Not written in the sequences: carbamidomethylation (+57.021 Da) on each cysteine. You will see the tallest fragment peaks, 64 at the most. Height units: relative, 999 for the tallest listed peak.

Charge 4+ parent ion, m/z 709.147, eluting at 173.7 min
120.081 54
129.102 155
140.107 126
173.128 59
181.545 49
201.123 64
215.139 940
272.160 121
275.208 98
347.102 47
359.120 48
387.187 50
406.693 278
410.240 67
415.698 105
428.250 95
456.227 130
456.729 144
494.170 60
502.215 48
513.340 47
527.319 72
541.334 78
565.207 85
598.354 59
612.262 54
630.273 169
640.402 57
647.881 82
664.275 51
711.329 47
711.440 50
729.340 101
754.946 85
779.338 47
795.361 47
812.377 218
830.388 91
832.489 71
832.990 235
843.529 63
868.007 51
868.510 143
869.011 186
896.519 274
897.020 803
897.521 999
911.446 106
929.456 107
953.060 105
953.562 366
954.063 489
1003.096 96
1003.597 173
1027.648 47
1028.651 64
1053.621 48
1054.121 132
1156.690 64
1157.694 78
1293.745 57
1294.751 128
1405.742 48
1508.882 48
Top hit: SK[Propionyl]DDQVTVIGAGVTLHEALAAAELLKK, 0.85
Modifications: propionylation on K2
Molecular formula: C125H213N33O41
Cleavages seen: 15 of 26
Source protein: Transketolase (TKT, P29401)
Location: 498-524
Observed mass: 2832.559 Da
Order taken from the database: S1-K2, G12-L15, A18-L19, A20-L25
Ion assignments: 275.208 = y2+ +KK; 843.529 = y8+; 1027.648 = y10+ +AL; 1156.690 = y11+ +E; 1293.745 = y12+ +H; 832.489 = y16++; 868.007 = y17++ +A; 896.519 = y18++ +G; 953.060 = y19++ +I; 272.160 = b2+ +SK[Propionyl]; 387.187 = b3+ +D; 502.215 = b4+ +D; 630.273 = b5+ +Q; 729.340 = b6+ +V; 830.388 = b7+ +T; 415.698 = b7++; 929.456 = b8+ +V; 129.102 = y1-H2O+; 612.262 = b5-H2O+; 711.329 = b6-H2O+; 812.377 = b7-H2O+; 406.693 = b7-H2O++; 911.446 = b8-H2O+; 456.227 = b8-H2O++; 359.120 = int. DDQ; 428.250 = int. QVTV; 456.729 = b8-H2O++ 13C; 1157.694 = y11+ 13C

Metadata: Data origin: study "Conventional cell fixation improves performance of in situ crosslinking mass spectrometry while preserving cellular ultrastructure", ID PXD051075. Organisms in this study: Escherichia coli and Homo sapiens. The sample: strain: A549; material: cells; treatment: no fixation; dose: 1 mM labeling reagent; time: 30 min labeling; medium: Ham's F-12K with 10% FBS. Protein cleavage by trypsin. How were the spectra acquired? On Orbitrap Eclipse, using HCD.